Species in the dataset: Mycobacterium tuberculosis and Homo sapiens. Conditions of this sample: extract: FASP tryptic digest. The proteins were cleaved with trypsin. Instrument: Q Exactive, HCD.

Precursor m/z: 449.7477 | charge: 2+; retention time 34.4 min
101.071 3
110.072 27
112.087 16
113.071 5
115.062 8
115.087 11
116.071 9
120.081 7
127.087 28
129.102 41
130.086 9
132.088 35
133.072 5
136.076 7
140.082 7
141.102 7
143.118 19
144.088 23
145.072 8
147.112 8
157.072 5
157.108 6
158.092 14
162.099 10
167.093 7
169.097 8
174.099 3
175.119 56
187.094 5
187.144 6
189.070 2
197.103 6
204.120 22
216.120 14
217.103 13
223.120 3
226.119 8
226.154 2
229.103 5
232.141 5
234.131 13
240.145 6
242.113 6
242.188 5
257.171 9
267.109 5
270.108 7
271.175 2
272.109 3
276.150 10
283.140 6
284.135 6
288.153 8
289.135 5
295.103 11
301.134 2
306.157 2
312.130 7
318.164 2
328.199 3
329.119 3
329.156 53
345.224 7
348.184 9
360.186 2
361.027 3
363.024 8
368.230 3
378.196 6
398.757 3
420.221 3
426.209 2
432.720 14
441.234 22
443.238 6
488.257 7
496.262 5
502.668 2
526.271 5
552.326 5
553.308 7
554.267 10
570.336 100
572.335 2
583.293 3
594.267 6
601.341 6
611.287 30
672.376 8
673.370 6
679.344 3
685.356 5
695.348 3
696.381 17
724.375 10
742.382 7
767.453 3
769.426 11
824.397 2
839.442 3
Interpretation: RPQD[Carbamidomethyl]GLR (confidence 0.30) / DGRPQAVR (confidence 0.05)
Observed mass: 897.481 Da
Labelled peaks for the leading candidate:
101.07  imm. Q
112.09  imm. R-NH3
157.11  y_1-H2O
158.09  y_1-NH3
175.12  y_1
271.18  y_2-NH3
328.20  y_3-NH3
345.22  y_3
441.23  precursor-NH3^2
526.27  a_4
554.27  b_4
583.29  a_5
594.27  b_5-NH3
611.29  b_5
696.38  a_6
724.38  b_6
742.38  y_6